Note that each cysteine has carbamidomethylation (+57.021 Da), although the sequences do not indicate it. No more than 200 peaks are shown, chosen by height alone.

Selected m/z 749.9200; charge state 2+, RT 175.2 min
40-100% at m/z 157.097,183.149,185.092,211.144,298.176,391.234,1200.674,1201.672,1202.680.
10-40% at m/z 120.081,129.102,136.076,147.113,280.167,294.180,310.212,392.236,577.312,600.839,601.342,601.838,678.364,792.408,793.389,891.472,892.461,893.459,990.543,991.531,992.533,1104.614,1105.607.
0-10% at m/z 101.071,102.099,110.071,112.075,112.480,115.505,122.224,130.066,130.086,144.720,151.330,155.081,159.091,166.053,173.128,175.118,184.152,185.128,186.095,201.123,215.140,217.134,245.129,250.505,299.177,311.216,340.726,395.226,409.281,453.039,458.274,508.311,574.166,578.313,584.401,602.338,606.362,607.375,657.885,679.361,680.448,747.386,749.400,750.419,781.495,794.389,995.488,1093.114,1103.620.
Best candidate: SPLPLVVN[Deamidated]TWPFK
Assignment confidence: 0.99
Modified residues: deamidation on N8
Molecular formula: C74H111N15O18
Theoretical neutral mass: 1497.8232 Da
Protein match: N(4)-(beta-N-acetylglucosaminyl)-L-asparaginase (AGA, P20933)
Location: 25-37
Protein's organism: Homo sapiens
Observed mass: 1497.825 Da
Stretches of unproven order: S1-P2
Fragment matches: 147.113 [y1], 294.180 [y2], 391.234 [y3], 577.312 [y4], 678.364 [y5], 793.389 [y6], 892.461 [y7], 991.531 [y8], 1104.614 [y9], 1201.672 [y10], 601.342 [y10 2+], 657.885 [y11 2+], 185.092 [b2], 298.176 [b3], 395.226 [b4], 508.311 [b5], 607.375 [b6], 129.102 [y1-H2O], 130.086 [y1-NH3], 280.167 [b3-H2O], 157.097 [a2], 183.149 [int(PL-CO)], 211.144 [int(PL)], 217.134 [int(PF-CO)], 245.129 [int(PF)], 310.212 [int(PLV)], 409.281 [int(PLVV)], 120.081 [imm F], 159.091 [imm W], 184.152 [int(PL-CO) iso1], 186.095 [b2 iso1], 299.177 [b3 iso1], 311.216 [int(PLV) iso1], 392.236 [y3 iso1], 578.313 [y4 iso1], 679.361 [y5 iso1], 794.389 [y6 iso1], 893.459 [y7 iso1], 992.533 [y8 iso1], 1202.680 [y10 iso1]

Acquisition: Biological source: Homo sapiens. Sample details: material: prostate tissue, FFPE radical prostatectomy; method: Super-SILAC spike-in standard, Q Exactive; extract: whole cell protein extract, FASP digest, SAX fractionation. Fragmentation used: HCD.